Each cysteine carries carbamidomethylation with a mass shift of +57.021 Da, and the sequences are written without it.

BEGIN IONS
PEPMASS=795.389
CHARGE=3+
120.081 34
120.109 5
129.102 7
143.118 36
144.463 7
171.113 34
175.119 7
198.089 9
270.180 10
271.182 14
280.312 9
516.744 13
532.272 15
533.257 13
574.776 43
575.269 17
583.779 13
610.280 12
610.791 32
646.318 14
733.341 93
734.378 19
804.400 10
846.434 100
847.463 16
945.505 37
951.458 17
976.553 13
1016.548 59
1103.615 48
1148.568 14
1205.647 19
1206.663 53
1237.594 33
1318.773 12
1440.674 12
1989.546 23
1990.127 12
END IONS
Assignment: GIFKEDNFNTAMAVLSNAGDAAK [0.99]
PTMs: none | Chemical formula: C103H162N28O35S | Calculated mass: 2383.1478 Da
Ions assigned: y6 532.272; y7 +N 646.318; y8 +S 733.341; y9 +L 846.434; y10 +V 945.505; y11 +A 1016.548; b2 +GI 171.113; b7 804.400; b8 +F 951.458; b9++ +N 533.257; b10++ +T 583.779; b11 +A 1237.594; y1-H2O 129.102; b10-H2O++ 574.776; b10-NH3++ 575.269; b11-H2O++ 610.280; b11-NH3++ 610.791; a2 143.118; imm F 120.081

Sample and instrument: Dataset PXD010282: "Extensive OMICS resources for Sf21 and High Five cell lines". The study covers Spodoptera frugiperda and Trichoplusia ni. Experimental condition: strain: High Five; material: cells; extract: tryptic peptides, high pH reversed-phase prefractionated; method: MaxQuant Andromeda peak list, HCD FTMS. The peptides result from digestion with trypsin. Fragments with a clear isotope pattern were recalculated as singly charged ions.